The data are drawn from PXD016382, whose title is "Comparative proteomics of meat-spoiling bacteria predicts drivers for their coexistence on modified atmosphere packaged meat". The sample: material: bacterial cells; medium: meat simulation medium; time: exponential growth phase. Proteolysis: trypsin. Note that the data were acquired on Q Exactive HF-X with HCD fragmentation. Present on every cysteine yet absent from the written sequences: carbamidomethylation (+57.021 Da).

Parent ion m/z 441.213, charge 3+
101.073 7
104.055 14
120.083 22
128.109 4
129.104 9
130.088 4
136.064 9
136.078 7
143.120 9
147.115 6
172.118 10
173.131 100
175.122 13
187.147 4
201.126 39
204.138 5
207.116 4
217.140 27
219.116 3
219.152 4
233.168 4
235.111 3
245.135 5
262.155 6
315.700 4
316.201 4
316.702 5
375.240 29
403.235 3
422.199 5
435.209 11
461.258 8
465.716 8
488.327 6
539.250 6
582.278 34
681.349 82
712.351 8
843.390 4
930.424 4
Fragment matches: imm. M 104.055 | imm. F 120.083 | y1-H2O 129.104 | y1-NH3 130.088 | y1 147.115 | y2 204.138 | a2 217.140 | b2 245.135 | y5 403.235 | y9++ 422.199 | p-H2O+++ 435.209 | y10++ 465.716 | y11++ 539.250 | y8 712.351 | y9 843.390 | y10 930.424
Best match: MLFSMGHDGAAGK
How sure: 0.99
Chemical formula: C56H88N16O17S2
Backbone bonds with an ion: 7 of 12
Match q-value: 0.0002
Residues the ladder does not order: M1-L2, G6-D8, G9-A11